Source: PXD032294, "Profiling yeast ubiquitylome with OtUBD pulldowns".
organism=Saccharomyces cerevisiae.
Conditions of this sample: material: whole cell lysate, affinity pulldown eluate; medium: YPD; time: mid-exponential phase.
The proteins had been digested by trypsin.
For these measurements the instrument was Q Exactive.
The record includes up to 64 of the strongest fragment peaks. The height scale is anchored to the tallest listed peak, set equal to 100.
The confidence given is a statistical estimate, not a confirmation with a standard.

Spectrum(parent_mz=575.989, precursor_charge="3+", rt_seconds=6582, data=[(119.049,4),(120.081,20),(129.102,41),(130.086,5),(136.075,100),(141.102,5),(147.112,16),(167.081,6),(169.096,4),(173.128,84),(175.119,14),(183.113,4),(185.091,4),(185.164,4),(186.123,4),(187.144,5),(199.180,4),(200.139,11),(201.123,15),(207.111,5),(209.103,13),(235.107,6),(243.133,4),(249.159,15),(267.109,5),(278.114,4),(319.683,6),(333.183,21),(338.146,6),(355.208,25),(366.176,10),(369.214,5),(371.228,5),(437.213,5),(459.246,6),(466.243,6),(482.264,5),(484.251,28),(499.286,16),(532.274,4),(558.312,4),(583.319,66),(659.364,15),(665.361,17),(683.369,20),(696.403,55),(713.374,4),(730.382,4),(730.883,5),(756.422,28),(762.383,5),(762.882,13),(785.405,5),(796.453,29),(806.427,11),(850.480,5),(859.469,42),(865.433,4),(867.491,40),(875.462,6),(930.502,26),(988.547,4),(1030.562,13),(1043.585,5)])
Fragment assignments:
147.11: y1
355.21: y3
484.25: y4
583.32: y5
696.40: y6
859.47: y7
930.50: y8
1043.59: y9
371.23: b3
499.29: b4
683.37: b6
796.45: b7
867.49: b8
1030.56: b9
129.10: y1-H2O
130.09: y1-NH3
200.14: y2-H2O
201.12: y2-NH3
466.24: y4-H2O
482.26: b4-NH3
665.36: b6-H2O
333.18: b6-H2O^2
167.08: int(PS-H2O)
185.09: int(PS)
207.11: int(AY-CO)
209.10: int(HA)
235.11: int(AY)
243.13: int(LE)
267.11: int(EH)
338.15: int(EHA)
366.18: int(VEH)
369.21: int(PSLA)
437.21: int(VEHA)
532.27: int(PSLAY)
136.08: imm Y
Putative IDs: {"KLEQPSLAYLVEHAK": 0.99}
Calculated mass: 1724.9461 Da
Explained intensity: 70%
Cleavages seen: 10 of 14
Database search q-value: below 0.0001
Precursor neutral mass: 1724.945 Da